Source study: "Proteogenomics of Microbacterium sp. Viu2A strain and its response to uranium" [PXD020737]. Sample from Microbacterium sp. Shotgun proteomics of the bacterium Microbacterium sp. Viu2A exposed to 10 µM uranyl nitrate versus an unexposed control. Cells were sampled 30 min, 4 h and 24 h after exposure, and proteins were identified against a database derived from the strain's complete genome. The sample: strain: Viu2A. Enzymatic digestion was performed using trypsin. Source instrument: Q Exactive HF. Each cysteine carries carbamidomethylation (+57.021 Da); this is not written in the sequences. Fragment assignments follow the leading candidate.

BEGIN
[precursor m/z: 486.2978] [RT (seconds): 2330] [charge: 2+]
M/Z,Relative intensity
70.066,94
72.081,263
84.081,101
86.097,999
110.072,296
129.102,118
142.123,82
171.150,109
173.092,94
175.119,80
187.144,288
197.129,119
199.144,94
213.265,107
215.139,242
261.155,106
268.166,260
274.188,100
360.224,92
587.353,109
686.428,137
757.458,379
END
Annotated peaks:
immonium L/I 86.097
y8 757.458
a2 187.144
immonium V 72.081
b3-H2O 268.166
b2 215.139
y7 686.428
b2-H2O 197.129
y1-H2O 129.102
int(VV-CO) 171.150
y6 587.353
y3 261.155
immonium K-NH3 84.081
int(VV) 199.144
int(TA) 173.092
y4 360.224
Suggested sequence: ITAVVQVGGK [confident]
Mods: none; Elemental formula: C43H78N12O13; Explained intensity: 82%; From protein: Leucine--tRNA ligase (leuS, A0A4Y4B777); Observed mass: 970.581 Da; Order not shown by the fragments: I1-T2, V5-Q6, G8-K10